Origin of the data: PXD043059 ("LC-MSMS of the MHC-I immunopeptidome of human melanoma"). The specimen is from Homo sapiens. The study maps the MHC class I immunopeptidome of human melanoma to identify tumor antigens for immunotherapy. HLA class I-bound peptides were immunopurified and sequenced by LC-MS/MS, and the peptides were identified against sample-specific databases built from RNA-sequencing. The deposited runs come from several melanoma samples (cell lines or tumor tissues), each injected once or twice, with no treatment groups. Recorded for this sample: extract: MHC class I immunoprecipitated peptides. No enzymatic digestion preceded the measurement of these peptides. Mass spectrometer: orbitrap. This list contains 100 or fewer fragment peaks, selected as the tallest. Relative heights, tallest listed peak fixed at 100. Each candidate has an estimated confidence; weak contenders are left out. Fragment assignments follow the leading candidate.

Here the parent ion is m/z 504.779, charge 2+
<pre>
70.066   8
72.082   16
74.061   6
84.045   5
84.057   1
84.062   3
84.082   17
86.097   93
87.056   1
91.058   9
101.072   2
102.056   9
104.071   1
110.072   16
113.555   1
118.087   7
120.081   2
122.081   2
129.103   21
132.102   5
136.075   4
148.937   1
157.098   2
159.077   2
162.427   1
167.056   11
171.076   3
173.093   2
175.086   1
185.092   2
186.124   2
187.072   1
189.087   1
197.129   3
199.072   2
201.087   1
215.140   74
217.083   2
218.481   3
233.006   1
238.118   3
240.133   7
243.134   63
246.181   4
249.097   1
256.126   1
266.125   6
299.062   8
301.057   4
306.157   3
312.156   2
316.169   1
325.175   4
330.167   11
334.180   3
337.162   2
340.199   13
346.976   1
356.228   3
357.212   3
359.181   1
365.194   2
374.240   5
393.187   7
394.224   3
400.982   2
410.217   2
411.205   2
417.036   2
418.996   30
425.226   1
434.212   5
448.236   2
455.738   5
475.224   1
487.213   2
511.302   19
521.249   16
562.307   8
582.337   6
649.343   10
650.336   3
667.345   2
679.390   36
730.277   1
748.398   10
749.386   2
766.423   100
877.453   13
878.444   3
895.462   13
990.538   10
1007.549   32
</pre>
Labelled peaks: 118.087 -> y1 +V, 246.181 -> y2 +K, 374.240 -> y3 +Q, 511.302 -> y4 +H, 582.337 -> y5 +A, 679.390 -> y6 +P, 340.199 -> y6(2+), 766.423 -> y7 +S, 895.462 -> y8 +E, 448.236 -> y8(2+), 243.134 -> b2 +LE, 330.167 -> b3 +S, 356.228 -> y3-H2O, 357.212 -> y3-NH3, 877.453 -> y8-H2O, 878.444 -> y8-NH3, 312.156 -> b3-H2O, 215.140 -> a2, 157.098 -> int. SP-CO, 185.092 -> int. SP, 189.087 -> int. ES-CO, 199.072 -> int. ES-H2O, 217.083 -> int. ES, 266.125 -> int. HQ, 306.157 -> int. PAH, 337.162 -> int. AHQ, 393.187 -> int. SPAH, 434.212 -> int. PAHQ, 562.307 -> int. PAHQK, 70.066 -> imm P, 72.082 -> imm V, 84.045 -> imm E-H2O, 84.082 -> imm K-NH3, 86.097 -> imm L/I, 101.072 -> imm Q, 102.056 -> imm E, 110.072 -> imm H
Putative peptide: LESPAHQKV
Certainty: near certain, 99%
Molecular formula: C44H73N13O14
Monoisotopic mass: 1007.5400 Da
Explained intensity: 69%
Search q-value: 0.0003
Protein match: Calmodulin-regulated spectrin-associated protein 1 (CAMSAP1, Q5T5Y3)
Order not shown by the fragments: none